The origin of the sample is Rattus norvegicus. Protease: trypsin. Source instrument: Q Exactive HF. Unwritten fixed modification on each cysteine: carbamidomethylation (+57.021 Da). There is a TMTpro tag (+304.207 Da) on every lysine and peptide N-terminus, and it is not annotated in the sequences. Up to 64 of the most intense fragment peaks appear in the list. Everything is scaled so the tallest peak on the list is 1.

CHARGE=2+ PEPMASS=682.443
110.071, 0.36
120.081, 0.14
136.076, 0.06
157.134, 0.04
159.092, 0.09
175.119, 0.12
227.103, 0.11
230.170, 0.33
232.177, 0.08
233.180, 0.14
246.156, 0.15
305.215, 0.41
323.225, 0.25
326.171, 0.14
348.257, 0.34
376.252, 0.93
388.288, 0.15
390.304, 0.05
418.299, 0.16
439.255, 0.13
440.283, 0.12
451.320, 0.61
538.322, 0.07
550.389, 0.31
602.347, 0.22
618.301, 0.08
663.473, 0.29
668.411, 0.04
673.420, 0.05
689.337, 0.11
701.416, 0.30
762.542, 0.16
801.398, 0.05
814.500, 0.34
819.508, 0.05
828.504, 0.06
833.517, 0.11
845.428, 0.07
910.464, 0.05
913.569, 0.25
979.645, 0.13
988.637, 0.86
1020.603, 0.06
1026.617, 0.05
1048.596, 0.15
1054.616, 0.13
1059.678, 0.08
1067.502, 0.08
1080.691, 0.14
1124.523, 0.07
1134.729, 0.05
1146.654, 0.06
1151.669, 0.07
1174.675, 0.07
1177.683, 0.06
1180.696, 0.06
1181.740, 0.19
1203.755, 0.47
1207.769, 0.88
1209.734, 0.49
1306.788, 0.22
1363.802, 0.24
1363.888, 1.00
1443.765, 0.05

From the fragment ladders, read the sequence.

The precursor at m/z 682.443 with charge 2+ has a neutral mass of 1362.871 Da.

Series: y; read from: C-terminus; start: water plus a proton (19.018):
y1 451.320: +432.302 = K(+304.21)
y2 550.389: +99.069 = V
y3 663.473: +113.084 = L/I
y4 762.542: +99.069 = V
y6 988.637: +226.095 = a gap that could be E + P
From the end of the y ladder to the whole peptide (MH+): 375.24 = A with the terminal +304.21

For the b series, read from the N-terminus and start from a proton (1.007):
b1 376.252: +375.245 = A with the terminal +304.21
b3 602.347: +226.095 = a gap that could be E + P
b4 701.416: +99.069 = V
b5 814.500: +113.084 = L/I
b6 913.569: +99.069 = V
From: last b ion; to: whole peptide (MH+ - H2O); difference: 432.30 = K(+304.21)

These steps get as far as A<226.095>VLVK, leaving the gaps open. Any L could be I.

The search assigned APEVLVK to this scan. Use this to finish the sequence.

- PE: calculated 226.095, observed 226.095
Total: 1362.873 Da calculated, 1362.871 Da from the precursor.

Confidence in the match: strong
Explained peaks:
m/z 1363.888: prec
m/z 376.252: b1
m/z 988.637: y6
m/z 451.320: y1
m/z 305.215: tag ion
m/z 348.257: a1
m/z 814.500: b5
m/z 550.389: y2
m/z 701.416: b4
m/z 663.473: y3
m/z 913.569: b6
m/z 602.347: b3
m/z 762.542: y4
m/z 326.171: internal PEV
m/z 439.255: internal PEVL
m/z 538.322: internal PEVLV
m/z 673.420: a4